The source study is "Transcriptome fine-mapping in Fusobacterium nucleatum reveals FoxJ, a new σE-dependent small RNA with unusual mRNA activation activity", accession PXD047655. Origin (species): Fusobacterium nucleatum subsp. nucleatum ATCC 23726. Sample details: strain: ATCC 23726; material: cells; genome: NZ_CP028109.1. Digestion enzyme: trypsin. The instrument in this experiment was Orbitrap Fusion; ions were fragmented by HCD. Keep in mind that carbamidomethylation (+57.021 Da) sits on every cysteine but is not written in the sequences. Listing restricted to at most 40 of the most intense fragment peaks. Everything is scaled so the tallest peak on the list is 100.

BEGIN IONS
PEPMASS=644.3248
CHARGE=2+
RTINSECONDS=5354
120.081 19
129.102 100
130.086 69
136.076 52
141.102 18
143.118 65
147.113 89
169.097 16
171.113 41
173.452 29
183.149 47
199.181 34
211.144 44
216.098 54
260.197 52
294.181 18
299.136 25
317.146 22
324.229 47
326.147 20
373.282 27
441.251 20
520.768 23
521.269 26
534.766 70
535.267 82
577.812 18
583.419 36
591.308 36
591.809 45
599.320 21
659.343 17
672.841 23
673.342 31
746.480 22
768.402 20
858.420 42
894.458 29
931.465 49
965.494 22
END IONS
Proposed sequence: TNTIMQSAFFK
Estimated confidence: 95%
Other contenders: none found
Formula: C58H90N14O17S
Calculated mass: 1286.6329 Da
Bonds covered: 7 of 10
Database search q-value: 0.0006
Source protein: Pyruvate synthase (nifJ, D5RDA3)
Protein's organism: Fusobacterium nucleatum
Fragment annotation: y1-H2O at 129.102, y1 at 147.113, y1-NH3 at 130.086, b2 at 216.098, y7 at 858.420, b3-H2O at 299.136, b3 at 317.146, y5 at 599.320, y3 at 441.251, imm F at 120.081, y2 at 294.181
Probable co-eluting peptide: KPNNLNSYHLYPILLK (3+), giving y2 at 260.197, y3 at 373.282, y5 at 583.419, y6 at 746.480, b7 at 768.402, b8 at 931.465